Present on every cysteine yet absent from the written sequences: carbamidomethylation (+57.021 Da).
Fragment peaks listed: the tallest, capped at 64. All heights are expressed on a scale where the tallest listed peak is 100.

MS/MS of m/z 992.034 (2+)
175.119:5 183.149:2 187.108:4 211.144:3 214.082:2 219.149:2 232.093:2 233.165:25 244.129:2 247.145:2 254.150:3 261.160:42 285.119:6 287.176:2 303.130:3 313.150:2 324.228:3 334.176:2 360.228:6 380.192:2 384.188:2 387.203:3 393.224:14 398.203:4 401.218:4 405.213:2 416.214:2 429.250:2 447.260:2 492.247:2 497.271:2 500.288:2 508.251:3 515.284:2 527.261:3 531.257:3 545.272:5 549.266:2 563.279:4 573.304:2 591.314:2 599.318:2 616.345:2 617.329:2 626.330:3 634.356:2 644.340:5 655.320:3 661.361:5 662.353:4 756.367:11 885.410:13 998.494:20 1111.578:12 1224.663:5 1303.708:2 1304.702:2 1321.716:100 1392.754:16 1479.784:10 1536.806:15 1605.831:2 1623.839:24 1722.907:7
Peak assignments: 175.119: y1+; 183.149: int PL-CO; 187.108: int VS; 211.144: int PL; 214.082: int SGS-H2O; 219.149: int FV-CO; 232.093: int SGS; 233.165: a2+; 244.129: int VSG; 247.145: int FV; 261.160: b2+; 303.130: int SGSA; 313.150: int GSAP; 324.228: int PLL; 334.176: int FVS; 360.228: b3+; 393.224: y3+; 429.250: b4-H2O+; 447.260: b4+; 508.251: y4+; 573.304: b6-H2O+; 591.314: b6+; 634.356: a7+; 644.340: b7-H2O+; 655.320: y5+; 661.361: y11++; 662.353: b7+; 756.367: y6+; 885.410: y7+; 998.494: y8+; 1111.578: y9+; 1224.663: y10+; 1303.708: y11-H2O+; 1304.702: y11-H2O+ isotope; 1321.716: y11+; 1392.754: y12+; 1479.784: y13+; 1536.806: y14+; 1605.831: y15-H2O+; 1623.839: y15+; 1722.907: y16+
First choice: LFVSGSAPLLLETFDAFR
Assignment confidence: 0.99
Mods: none
Chemical formula: C94H143N21O26
Theoretical neutral mass: 1982.0513 Da
Bonds covered: 15 of 17
Order not shown by the fragments: L1-F2, A16-F17

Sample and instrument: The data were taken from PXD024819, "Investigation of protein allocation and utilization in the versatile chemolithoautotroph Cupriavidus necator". Sample from Cupriavidus necator H16. Proteins were cut into peptides with trypsin. For these measurements the instrument was Q Exactive HF and fragmentation was done by HCD.